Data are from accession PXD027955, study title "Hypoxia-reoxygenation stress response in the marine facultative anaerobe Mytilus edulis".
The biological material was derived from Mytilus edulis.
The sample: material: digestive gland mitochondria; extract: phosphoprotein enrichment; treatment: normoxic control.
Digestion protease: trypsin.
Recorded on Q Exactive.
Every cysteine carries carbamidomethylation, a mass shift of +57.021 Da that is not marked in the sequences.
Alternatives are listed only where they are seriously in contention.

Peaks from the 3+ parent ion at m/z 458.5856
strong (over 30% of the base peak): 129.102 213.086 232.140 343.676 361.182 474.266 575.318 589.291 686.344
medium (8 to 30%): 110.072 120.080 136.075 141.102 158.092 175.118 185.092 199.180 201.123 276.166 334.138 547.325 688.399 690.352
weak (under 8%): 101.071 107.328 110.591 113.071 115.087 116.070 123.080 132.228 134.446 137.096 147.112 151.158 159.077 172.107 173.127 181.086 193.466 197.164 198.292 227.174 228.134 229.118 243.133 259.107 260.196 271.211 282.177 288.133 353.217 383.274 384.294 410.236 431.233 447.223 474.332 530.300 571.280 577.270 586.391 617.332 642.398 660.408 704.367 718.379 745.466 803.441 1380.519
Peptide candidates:
- KIEFGLPDLEGR - confident
Modified residues: none
Chemical formula: C62H100N16O19
Calculated mass: 1372.7351 Da
Backbone bonds with an ion: 7 of 11
Precursor neutral mass: 1372.735 Da
Identified fragments: y1 175.118 | y2 232.140 | y3 361.182 | y4 474.266 | y5 589.291 | y6 686.344 | y6(2+) 343.676 | b5 575.318 | b6 688.399 | y1-NH3 158.092 | y5-H2O 571.280 | b3-H2O 353.217 | a5 547.325 | a6 660.408 | int. PD-CO 185.092 | int. PD 213.086 | int. DL 229.118 | int. IE 243.133 | int. EFG 334.138 | int. IEFG 447.223 | Imm-F 120.080
Probable second peptide in the scan: LSVLGAITSVQQR (3+, m/z 457.94): b2 201.123 | y3 431.233 | y4 530.300 | y5 617.332 | y6 718.379